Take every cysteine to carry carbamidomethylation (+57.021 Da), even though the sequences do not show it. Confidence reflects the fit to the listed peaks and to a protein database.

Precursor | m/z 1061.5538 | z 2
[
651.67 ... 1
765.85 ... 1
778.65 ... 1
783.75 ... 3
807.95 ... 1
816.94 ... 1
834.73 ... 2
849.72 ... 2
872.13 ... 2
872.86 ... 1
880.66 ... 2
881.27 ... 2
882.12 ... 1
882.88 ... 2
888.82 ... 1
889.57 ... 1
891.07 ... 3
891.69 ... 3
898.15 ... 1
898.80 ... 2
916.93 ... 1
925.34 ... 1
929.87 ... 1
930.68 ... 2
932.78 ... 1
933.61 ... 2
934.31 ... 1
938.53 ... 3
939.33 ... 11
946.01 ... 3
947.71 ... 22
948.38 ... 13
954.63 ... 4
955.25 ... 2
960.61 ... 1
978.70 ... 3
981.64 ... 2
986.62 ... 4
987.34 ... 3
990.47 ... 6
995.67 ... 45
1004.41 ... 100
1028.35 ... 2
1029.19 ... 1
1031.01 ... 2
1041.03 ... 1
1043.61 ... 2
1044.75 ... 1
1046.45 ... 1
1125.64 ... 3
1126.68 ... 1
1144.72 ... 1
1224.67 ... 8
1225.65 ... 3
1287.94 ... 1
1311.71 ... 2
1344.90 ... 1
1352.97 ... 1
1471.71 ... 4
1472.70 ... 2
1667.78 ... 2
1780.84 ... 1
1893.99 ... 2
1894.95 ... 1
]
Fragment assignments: 891.07 b16^2, 939.33 b17-NH3^2, 947.71 b17^2, 978.70 b9, 1004.41 b18^2, 1125.64 b10, 1224.67 b11, 1225.65 b11 13C, 1311.71 b12, 1471.71 b13, 1472.70 b13 13C, 1893.99 b17, 1894.95 b17 13C
Peptide call: HVDANQLAEFVSCPVLLLP (99%)
Molecular formula: C96H152N24O28S
Calculated mass: 2121.0929 Da
Error: +0.1 ppm
Bonds covered: 8 of 18
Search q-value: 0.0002
Protein match: UspA domain-containing protein (CHLRE_15g638400v5, A0A2K3CWT8)
Position in protein: 155-173
Taxon: Chlamydomonas reinhardtii
Measured neutral mass: 2121.093 Da
Order taken from the database: H1-E9, P14-L16

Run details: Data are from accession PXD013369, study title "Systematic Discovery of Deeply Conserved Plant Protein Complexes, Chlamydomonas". Sample: Chlamydomonas reinhardtii. Sample conditions: run type: fraction series; material: whole cells; fraction: 50. Enzyme: trypsin. The fragments were produced by CID. Fragment masses are of low resolution, good to about 0.5 m/z.